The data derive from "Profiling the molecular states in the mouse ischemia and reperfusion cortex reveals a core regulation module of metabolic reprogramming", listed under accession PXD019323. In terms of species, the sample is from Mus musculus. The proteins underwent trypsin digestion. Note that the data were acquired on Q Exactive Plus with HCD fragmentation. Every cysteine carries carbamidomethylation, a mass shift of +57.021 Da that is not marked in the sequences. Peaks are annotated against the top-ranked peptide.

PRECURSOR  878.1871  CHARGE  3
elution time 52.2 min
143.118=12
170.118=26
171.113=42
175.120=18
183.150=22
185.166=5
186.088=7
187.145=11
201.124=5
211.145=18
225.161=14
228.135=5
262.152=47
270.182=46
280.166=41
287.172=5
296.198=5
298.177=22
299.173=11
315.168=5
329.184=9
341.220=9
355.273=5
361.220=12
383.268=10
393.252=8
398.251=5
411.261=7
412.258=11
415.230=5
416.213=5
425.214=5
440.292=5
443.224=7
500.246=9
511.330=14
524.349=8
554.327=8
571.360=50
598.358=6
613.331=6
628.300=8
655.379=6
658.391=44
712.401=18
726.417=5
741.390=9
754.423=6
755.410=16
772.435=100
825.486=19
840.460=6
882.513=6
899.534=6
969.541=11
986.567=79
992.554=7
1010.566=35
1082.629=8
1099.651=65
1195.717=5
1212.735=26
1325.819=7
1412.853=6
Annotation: 175.120 = y1 | 262.152 = y2 | 361.220 = y3 | 571.360 = y5 | 658.391 = y6 | 772.435 = y7 | 986.567 = y8 | 1099.651 = y9 | 1212.735 = y10 | 1325.819 = y11 | 1412.853 = y12 | 171.113 = b2 | 270.182 = b3 | 383.268 = b4 | 440.292 = b5 | 511.330 = b6 | 598.358 = b7 | 655.379 = b8 | 712.401 = b9 | 825.486 = b10 | 882.513 = b11 | 1010.566 = b12 | 554.327 = y5-NH3 | 754.423 = y7-H2O | 755.410 = y7-NH3 | 969.541 = y8-NH3 | 1082.629 = y9-NH3 | 1195.717 = y10-NH3 | 992.554 = b12-H2O | 143.118 = a2 | 355.273 = a4 | 183.150 = internal PL-CO | 186.088 = internal GQ | 201.124 = internal LS | 211.145 = internal PL | 228.135 = internal GGI | 280.166 = internal PLS-H2O | 298.177 = internal PLS | 299.173 = internal IGQ | 315.168 = internal SGGI | 329.184 = internal K[hydroxyisobutyryl]N | 341.220 = internal AVLG | 411.261 = internal PLSL | 416.213 = internal K[hydroxyisobutyryl]NS | 524.349 = internal PLSLL
Candidate: VAVLGASGGIGQPLSLLLK[hydroxyisobutyryl]NSPLVSR, 90%
Mods: hydroxyisobutyrylation on K19 | Explained intensity: 86% | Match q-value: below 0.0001 | From protein: Malate dehydrogenase, mitochondrial (Mdh2, P08249) | Species: Mus musculus | Order not fixed by the main ion series: V1-A2, P13-L14, P22-L23